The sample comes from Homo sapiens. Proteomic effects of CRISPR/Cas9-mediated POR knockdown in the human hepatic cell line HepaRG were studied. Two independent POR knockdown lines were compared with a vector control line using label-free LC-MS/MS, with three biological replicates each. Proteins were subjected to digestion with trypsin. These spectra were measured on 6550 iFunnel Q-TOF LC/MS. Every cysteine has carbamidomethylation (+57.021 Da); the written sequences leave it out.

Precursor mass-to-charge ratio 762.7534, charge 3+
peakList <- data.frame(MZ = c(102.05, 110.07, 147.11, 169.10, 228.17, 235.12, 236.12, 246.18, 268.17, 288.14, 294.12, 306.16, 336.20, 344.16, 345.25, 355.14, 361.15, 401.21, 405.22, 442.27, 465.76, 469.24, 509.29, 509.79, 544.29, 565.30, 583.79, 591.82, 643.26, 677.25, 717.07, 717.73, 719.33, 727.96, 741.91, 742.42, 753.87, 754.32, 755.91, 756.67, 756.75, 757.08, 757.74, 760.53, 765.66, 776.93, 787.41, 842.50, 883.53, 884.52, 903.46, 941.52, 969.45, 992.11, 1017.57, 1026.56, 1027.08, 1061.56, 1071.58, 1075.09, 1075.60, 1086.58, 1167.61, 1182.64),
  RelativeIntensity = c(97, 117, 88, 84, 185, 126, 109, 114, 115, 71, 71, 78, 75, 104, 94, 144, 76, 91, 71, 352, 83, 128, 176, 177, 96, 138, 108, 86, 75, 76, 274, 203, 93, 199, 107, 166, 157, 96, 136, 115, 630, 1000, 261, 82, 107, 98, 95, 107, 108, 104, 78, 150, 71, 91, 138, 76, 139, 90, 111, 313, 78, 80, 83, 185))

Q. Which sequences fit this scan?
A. HPAVVETAVISSPDPVRGEVVK (99%)

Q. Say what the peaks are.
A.
m/z 757.08: p-NH3+++
m/z 756.75: p-H2O+++
m/z 442.27: y8++
m/z 1075.09: y21++
m/z 717.07: y21+++
m/z 228.17: y2-H2O+
m/z 1182.64: y11+
m/z 509.79: b10++ M+1
m/z 509.29: b10++
m/z 941.52: y18++
m/z 1017.57: b10+
m/z 565.30: int(PDPVR)
m/z 235.12: b2+
m/z 110.07: immonium H
m/z 268.17: int(PAV)
m/z 246.18: y2+
m/z 883.53: y8+
m/z 776.93: y15++
m/z 102.05: immonium E
m/z 787.41: b8-H2O+
m/z 345.25: y3+
m/z 1061.56: b21-H2O++
m/z 147.11: y1+
m/z 591.82: y11++
m/z 169.10: int(PA)
m/z 1086.58: b11-H2O+
m/z 306.16: b3+
m/z 1026.56: y20++
m/z 288.14: b3-H2O+
m/z 405.22: b4+